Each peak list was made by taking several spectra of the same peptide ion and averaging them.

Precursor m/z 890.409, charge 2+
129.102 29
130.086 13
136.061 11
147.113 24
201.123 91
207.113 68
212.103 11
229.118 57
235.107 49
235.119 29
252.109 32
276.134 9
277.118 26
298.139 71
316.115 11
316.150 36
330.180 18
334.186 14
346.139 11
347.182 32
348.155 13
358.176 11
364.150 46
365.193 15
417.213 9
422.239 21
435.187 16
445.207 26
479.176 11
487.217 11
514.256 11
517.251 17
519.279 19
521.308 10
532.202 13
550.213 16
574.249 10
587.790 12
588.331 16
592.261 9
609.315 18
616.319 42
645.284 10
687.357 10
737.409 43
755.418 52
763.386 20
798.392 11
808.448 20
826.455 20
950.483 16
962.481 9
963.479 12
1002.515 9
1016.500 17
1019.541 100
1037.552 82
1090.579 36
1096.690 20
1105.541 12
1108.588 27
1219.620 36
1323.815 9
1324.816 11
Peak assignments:
147.11	y1+
422.24	y3+
521.31	y4+
229.12	b2+
316.15	b3+
592.26	b5+
129.10	y1-H2O+
130.09	y1-NH3+
298.14	b3-H2O+
445.21	b4-H2O+
574.25	b5-H2O+
645.28	b6-H2O+
201.12	a2+
346.14	int(SFE-H2O)
348.16	int(FEA)
364.15	int(SFE)
435.19	int(SFEA)
Suggested sequence: DISFEAPNAPH[+79.9663]VFQK (prob. 0.90)
Chemical formula: C78H115N20O26P | Theoretical neutral mass: 1778.8029 Da | Intensity explained: 31% | From protein: Protein-export protein SecB (secB, P0AG86) | Residues: 20-34 | Species: Escherichia coli

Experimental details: Sample organism: Escherichia coli. Acquired with HCD fragmentation.